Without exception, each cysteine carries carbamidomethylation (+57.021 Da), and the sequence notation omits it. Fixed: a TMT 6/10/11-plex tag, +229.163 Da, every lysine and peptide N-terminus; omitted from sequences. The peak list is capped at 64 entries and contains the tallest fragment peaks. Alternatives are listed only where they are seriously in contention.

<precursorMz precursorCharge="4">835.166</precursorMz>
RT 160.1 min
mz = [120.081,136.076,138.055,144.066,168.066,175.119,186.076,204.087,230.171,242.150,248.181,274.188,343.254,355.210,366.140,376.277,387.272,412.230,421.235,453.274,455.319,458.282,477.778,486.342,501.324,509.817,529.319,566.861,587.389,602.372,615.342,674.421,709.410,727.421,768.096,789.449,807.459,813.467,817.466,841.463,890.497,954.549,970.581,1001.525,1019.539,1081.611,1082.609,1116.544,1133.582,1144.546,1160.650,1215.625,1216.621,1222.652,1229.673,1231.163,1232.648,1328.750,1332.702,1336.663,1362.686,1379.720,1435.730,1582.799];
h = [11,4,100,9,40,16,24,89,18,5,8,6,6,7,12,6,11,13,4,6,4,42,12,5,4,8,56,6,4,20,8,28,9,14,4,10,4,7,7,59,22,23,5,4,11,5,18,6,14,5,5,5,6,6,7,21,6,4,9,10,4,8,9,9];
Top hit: LDAPTNLQFVNETDSTVLVR plus an N-glycan near 876 Da; its composition is open - highly likely
Neutral mass: 3336.635 Da
Peaks accounted for:
immonium F: 120.081
HexNAc fragment: 138.055
HexNAc fragment: 144.066
HexNAc-2H2O: 168.066
y(1): 175.119
HexNAc-H2O: 186.076
HexNAc: 204.087
cleaved tag: 230.171
internal-LQ: 242.150
y(2): 274.188
b(1): 343.254
HexHexNAc: 366.140
y(3): 387.272
b(2): 458.282
y(4): 486.342
a(3): 501.324
b(3): 529.319
y(5): 587.389
y(6): 674.421
b(5)-H2O: 709.410
b(5): 727.421
y(7): 789.449
a(6): 813.467
b(6): 841.463
y(8): 890.497
b(7): 954.549
y(9)-H2O: 1001.525
y(9): 1019.539
b(8): 1082.609
y(10): 1133.582
y(11)-NH3: 1215.625
y(11)-NH3 isotope: 1216.621
b(9): 1229.673
Y0²⁺: 1231.163
y(11): 1232.648
b(10): 1328.750
Y1²⁺: 1332.702
y(12)-NH3: 1362.686
y(12): 1379.720

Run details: The sample material stems from Homo sapiens. Experimental condition: material: lung tissue; clinical group: never-smoker lung adenocarcinoma without EGFR or ALK alteration; extract: tryptic peptides, high-pH reversed-phase fraction, global proteome; fraction: 9. The protein sample was treated with trypsin for digestion. Instrument used: Q Exactive. Fragmentation used: HCD.